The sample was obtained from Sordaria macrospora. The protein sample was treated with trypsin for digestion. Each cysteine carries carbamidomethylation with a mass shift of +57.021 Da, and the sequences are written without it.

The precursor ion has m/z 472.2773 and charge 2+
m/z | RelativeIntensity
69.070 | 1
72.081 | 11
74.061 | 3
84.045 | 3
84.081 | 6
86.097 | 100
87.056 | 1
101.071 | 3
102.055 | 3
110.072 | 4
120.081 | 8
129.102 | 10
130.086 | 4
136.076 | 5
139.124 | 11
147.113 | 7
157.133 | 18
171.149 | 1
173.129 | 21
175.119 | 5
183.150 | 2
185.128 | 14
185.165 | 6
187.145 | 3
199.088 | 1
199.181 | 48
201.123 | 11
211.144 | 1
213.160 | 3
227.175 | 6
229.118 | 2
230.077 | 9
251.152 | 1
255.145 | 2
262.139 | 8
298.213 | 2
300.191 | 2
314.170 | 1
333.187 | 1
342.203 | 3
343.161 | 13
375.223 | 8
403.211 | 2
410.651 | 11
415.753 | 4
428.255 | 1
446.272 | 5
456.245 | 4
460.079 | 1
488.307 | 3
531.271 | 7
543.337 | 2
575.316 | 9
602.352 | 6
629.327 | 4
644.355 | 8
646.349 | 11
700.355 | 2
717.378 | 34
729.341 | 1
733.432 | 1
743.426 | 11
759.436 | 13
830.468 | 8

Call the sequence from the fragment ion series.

Precursor m/z 472.2773, charge 2+, neutral mass 942.540 Da.

y ions: C-terminus first, starting mass water plus a proton (19.018):
y1 147.113: +128.095 = K
y3 375.223: +228.110 = a gap that may be D + L/I, or E + V, or M + P (this step gives no order)
y4 488.307: +113.084 = L/I
y? 830.468: +342.161 = a gap that may be R + W (this step gives no order)
Beyond the last y ion, up to the whole peptide (MH+): 113.08 = L/I

b-ion series, N-terminus onward, starting at 1.007 (a proton):
b2 185.128: +184.121 = a gap that may be A + L/I (this step gives no order)
b3 314.170: +129.042 = E
b5 456.245: +142.075 = tentatively A + A

Across the two ladders, b 185.128 to the complement of y 830.468: 71.04 = A

From these steps alone: LAE{142.075}L{228.110}K. L = Leu or Ile.

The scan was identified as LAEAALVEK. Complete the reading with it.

Gap 142.075 -> AA (142.074)
Gap 228.110 -> VE (228.111)
Total: 942.539 Da calculated, 942.540 Da from the precursor.

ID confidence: 99%
Explained peaks: V immonium at 72.081, E-H2O immonium at 84.045, K-NH3 immonium at 84.081, L/I immonium at 86.097, E immonium at 102.055, y1-H2O at 129.102, y1-NH3 at 130.086, y1 at 147.113, a2 at 157.133, b2 at 185.128, b3 at 314.170, internal LVE at 342.203, internal AEAA at 343.161, y3 at 375.223, b5 at 456.245, y4 at 488.307, y8 at 830.468